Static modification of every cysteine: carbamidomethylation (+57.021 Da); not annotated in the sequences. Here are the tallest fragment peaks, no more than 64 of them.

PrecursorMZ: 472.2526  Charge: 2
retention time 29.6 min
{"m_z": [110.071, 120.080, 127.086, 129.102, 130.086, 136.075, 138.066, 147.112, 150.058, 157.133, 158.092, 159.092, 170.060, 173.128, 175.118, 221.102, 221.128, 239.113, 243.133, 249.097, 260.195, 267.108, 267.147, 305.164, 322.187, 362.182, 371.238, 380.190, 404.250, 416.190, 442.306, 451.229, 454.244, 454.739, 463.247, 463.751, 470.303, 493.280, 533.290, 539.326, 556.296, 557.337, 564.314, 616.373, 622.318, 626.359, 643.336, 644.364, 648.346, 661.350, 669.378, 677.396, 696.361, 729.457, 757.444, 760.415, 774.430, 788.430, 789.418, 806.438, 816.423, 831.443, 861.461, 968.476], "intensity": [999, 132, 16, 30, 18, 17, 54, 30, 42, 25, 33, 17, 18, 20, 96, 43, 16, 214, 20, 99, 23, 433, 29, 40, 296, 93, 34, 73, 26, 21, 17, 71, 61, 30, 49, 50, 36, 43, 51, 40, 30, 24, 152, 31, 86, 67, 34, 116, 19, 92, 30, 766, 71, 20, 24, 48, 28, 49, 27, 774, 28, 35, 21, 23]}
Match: HELIEFR (99%)
Theoretical neutral mass: 942.4923 Da | Precursor error: -1.8 ppm | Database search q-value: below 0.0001 | Organism: Homo sapiens | Observed mass: 942.491 Da | Residues whose order the peaks leave open: none
Fragment annotation: 110.07 [H immonium], 120.08 [F immonium], 158.09 [y(1)-NH3], 175.12 [y(1)], 239.11 [a(2)], 243.13 [int(EL)], 249.10 [b(2)-H2O], 267.11 [b(2)], 305.16 [y(2)-NH3], 322.19 [y(2)], 362.18 [b(3)-H2O], 380.19 [b(3)], 451.23 [y(3)], 463.25 [p-H2O 2+], 463.75 [p-H2O 2+ iso1], 493.28 [b(4)], 564.31 [y(4)], 622.32 [b(5)], 677.40 [y(5)], 788.43 [y(6)-H2O], 789.42 [y(6)-NH3], 806.44 [y(6)]

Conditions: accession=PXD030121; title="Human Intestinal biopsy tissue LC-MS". Species of origin: Homo sapiens. Conditions of this sample: material: colon biopsy tissue; clinical group: severe ulcerative colitis; treatment: none (no infliximab history). The digestion used trypsin. Spectra from Orbitrap Exploris 480, fragmentation method HCD.